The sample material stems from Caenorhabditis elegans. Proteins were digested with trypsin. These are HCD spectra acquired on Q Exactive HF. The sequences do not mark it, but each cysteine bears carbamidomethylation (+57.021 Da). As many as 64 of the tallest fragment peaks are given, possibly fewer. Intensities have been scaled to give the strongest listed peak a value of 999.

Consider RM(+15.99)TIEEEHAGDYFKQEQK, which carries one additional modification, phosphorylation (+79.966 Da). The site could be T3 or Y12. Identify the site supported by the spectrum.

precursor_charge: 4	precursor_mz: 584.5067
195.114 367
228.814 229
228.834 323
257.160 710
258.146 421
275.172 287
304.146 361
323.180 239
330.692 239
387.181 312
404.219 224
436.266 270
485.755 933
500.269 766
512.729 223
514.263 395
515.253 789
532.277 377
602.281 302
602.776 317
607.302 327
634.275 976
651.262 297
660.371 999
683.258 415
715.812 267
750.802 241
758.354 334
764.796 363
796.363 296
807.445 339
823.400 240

Answer: T3 (RM(+15.99)T(+79.97)IEEEHAGDYFKQEQK). The observation of y7++ at 485.755, y10++ at 607.302 and b11++ at 683.258 is consistent with T3 and inconsistent with Y12.

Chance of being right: 99%
Peak annotations: 257.160 (y2-H2O), 258.146 (y2-NH3), 275.172 (y2), 304.146 (b2), 330.692 (y5++), 387.181 (b3-H3PO4), 404.219 (y3), 485.755 (y7++), 500.269 (b4-H3PO4), 512.729 (b8-H3PO4++), 514.263 (y4-H2O), 515.253 (y4-NH3), 532.277 (y4), 607.302 (y10++), 634.275 (b11-H3PO4++), 660.371 (y5), 683.258 (b11++), 715.812 (b12-H3PO4++), 758.354 (b6-H3PO4), 764.796 (b12++), 796.363 (y13-NH3++), 807.445 (y6)